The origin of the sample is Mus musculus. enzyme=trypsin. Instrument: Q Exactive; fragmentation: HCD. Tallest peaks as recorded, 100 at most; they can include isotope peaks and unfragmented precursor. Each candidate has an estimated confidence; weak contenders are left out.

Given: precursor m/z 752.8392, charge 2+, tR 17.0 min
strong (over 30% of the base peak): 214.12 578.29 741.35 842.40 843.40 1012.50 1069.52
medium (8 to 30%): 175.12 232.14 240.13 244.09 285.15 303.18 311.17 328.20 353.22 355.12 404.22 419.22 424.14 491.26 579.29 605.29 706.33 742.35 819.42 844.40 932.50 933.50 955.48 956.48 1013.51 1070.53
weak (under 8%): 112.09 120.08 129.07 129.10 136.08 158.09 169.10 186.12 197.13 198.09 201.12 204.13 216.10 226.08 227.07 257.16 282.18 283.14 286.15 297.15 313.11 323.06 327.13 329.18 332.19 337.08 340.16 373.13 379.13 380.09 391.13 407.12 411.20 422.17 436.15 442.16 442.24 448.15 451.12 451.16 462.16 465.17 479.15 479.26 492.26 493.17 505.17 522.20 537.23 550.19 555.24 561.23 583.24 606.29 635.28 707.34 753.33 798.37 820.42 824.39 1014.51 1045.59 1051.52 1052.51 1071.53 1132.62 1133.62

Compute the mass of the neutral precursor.
It is 1503.664 Da, since (m/z − 1.00728) × 2 gives that value.

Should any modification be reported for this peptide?
Yes - trioxidation on C5.

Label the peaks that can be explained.
y1 175.12 | y2 232.14 | y3 303.18 | y4 404.22 | y5 491.26 | y6 578.29 | y7 741.35 | y8 842.40 | y9 955.48 | y10 1012.50 | y11 1069.52 | b3 214.12 | b4 285.15 | b5 436.15 | b6 493.17 | b7 550.19 | y1-NH3 158.09 | y3-NH3 286.15 | y8-H2O 824.39 | y11-H2O 1051.52 | a3 186.12 | a4 257.16 | a6 465.17 | a7 522.20 | int AG 129.07 | int GGLT 329.18 | int AC(triox)GG 337.08 | int GVAC(triox) 379.13 | immonium R-NH3 112.09 | immonium Y 136.08 | y5 isotope 492.26 | y6 isotope 579.29 | y7 isotope 742.35 | y8 isotope 843.40 | y8 2nd isotope 844.40 | y9 isotope 956.48 | y10 isotope 1013.51 | y10 2nd isotope 1014.51 | y11-H2O isotope 1052.51 | y11 isotope 1070.53 | y11 2nd isotope 1071.53

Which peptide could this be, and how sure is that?
1. GGVAC(triox)GGLTYSSTAGR [0.90]

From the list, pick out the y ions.
y1, y2, y3, y4, y5, y6, y7, y8, y9, y10 and y11.